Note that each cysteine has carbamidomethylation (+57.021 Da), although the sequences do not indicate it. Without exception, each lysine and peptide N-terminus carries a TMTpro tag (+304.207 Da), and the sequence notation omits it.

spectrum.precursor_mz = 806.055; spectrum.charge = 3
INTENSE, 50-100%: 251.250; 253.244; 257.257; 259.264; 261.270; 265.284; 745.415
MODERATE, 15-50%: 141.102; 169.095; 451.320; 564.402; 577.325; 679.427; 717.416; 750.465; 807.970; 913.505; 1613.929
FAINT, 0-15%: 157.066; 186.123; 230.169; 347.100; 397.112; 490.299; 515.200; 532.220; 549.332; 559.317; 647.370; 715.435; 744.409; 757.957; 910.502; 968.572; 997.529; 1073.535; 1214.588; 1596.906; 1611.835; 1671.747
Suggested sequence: GQSPAPACEGCSCADLK
Estimated probability: 99%
Alternatives: none close
Elemental formula: C86[13C]14H164N24[15N]4O34S3; Calculated mass: 2415.1478 Da; Protein's organism: Cricetulus griseus
Fragment matches: 347.100 [internal CEG], 451.320 [y1], 490.299 [b2], 549.332 [a3], 559.317 [b3-H2O], 564.402 [y2], 577.325 [b3], 679.427 [y3], 717.416 [a5], 745.415 [b5], 750.465 [y4], 910.502 [y5], 913.505 [b7], 997.529 [y6], 1073.535 [b8], 1214.588 [y8], 1671.747 [y12]

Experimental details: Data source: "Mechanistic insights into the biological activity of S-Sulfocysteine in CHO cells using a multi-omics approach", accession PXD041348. The biological material was derived from Cricetulus griseus. The digesting enzyme was trypsin. The mass spectrometer used for acquisition was timsTOF Pro.